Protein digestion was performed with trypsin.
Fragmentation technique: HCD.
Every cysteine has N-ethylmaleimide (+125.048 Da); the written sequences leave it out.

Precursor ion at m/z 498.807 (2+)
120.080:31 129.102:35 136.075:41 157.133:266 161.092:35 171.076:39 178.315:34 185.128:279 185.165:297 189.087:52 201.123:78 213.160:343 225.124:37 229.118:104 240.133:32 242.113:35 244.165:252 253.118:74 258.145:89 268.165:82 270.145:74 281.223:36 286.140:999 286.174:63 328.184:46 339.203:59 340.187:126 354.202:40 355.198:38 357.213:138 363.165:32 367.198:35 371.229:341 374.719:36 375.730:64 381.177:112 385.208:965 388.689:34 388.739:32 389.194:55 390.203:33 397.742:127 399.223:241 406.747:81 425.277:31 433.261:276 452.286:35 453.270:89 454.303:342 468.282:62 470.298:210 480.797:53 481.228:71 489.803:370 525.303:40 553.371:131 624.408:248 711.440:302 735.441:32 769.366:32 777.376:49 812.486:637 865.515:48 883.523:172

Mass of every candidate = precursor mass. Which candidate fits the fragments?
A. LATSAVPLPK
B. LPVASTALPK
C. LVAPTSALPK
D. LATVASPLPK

It is A, LATSAVPLPK. b and y ion matches: 10 for A, 3 for B, 4 for C and 8 for D.

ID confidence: 99%
Ions assigned: y2 244.165, y4 454.303, y5 553.371, y6 624.408, y7 711.440, y8 812.486, y8++ 406.747, y9 883.523, b2 185.128, b3 286.174, y1-H2O 129.102, y8-H2O++ 397.742, y9-H2O 865.515, y9-H2O++ 433.261, b3-H2O 268.165, b4-H2O 355.198, b6-H2O 525.303, b8-H2O 735.441, a2 157.133, parent-H2O++ 489.803, int TS-CO 161.092, int TS-H2O 171.076, int TS 189.087, int SAV-H2O 240.133, int SAV 258.145